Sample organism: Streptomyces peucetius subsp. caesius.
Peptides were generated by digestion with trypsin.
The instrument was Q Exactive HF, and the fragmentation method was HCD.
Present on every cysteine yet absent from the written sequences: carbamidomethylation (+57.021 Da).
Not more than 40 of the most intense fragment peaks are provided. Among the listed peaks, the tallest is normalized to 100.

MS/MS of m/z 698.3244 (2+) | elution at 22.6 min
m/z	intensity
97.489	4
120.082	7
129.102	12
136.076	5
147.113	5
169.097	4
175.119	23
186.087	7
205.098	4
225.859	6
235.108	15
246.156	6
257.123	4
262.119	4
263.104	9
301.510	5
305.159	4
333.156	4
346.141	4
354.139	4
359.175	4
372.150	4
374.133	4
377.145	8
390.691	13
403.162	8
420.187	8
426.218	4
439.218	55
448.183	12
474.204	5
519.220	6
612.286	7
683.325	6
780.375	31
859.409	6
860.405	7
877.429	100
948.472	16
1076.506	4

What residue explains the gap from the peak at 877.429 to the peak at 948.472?
Peak-to-peak difference 71.043; matches alanine (A), residue mass 71.037.

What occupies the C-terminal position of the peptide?
Arginine, R.

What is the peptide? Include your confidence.
DFGGAAPPAGENHR 99%

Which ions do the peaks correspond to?
- Imm-F, 120.082
- AP internal, 169.097
- y1, 175.119
- GGA internal, 186.087
- FG internal, 205.098
- a2, 235.108
- GGAA internal, 257.123
- FGG internal, 262.119
- b2, 263.104
- FGGA internal, 333.156
- AGEN internal, 372.150
- b4, 377.145
- y7(2+), 390.691
- a5, 420.187
- y3, 426.218
- y8(2+), 439.218
- b5, 448.183
- b6, 519.220
- y5, 612.286
- y6, 683.325
- y7, 780.375
- y8-17, 860.405
- y8, 877.429
- y9, 948.472

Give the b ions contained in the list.
b2, b4, b5 and b6.